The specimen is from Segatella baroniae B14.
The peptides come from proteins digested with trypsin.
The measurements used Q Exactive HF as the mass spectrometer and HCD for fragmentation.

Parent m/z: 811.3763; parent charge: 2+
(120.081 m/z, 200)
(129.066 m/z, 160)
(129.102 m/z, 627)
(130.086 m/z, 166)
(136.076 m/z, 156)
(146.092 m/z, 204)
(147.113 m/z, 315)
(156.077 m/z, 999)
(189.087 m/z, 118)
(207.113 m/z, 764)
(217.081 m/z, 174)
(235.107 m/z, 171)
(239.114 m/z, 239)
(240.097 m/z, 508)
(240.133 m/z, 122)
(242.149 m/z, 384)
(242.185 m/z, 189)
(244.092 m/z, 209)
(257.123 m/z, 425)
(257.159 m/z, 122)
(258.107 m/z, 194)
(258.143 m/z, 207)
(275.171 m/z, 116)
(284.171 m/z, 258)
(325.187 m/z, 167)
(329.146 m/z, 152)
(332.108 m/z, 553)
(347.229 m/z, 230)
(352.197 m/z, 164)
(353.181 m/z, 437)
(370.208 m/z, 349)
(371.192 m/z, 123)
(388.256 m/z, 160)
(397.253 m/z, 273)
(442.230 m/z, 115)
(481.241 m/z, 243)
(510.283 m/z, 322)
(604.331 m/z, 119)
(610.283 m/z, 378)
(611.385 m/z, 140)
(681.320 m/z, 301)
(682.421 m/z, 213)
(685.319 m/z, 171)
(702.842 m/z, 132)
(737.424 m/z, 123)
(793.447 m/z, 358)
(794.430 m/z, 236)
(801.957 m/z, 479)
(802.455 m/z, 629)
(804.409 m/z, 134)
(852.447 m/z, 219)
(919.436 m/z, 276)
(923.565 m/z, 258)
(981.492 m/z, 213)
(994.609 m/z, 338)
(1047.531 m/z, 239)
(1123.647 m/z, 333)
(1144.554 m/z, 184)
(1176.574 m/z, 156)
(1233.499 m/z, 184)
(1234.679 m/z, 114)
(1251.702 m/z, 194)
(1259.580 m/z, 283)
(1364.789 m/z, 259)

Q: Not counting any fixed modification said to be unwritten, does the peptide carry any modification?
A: Yes, it bears deamidation on Q6.

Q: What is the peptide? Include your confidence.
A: SFQDYQ[+0.9840]DNIYSIK - 0.98

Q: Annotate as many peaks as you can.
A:
- 120.081: Imm-F
- 129.102: y1-H2O
- 130.086: y1-NH3
- 136.076: Imm-Y
- 147.113: y1
- 207.113: a2
- 235.107: b2
- 242.185: y2-H2O
- 347.229: y3
- 685.319: y11-H2O++
- 737.424: y6
- 852.447: y7
- 981.492: y8
- 1144.554: y9
- 1259.580: y10

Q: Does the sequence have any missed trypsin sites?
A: Zero missed sites.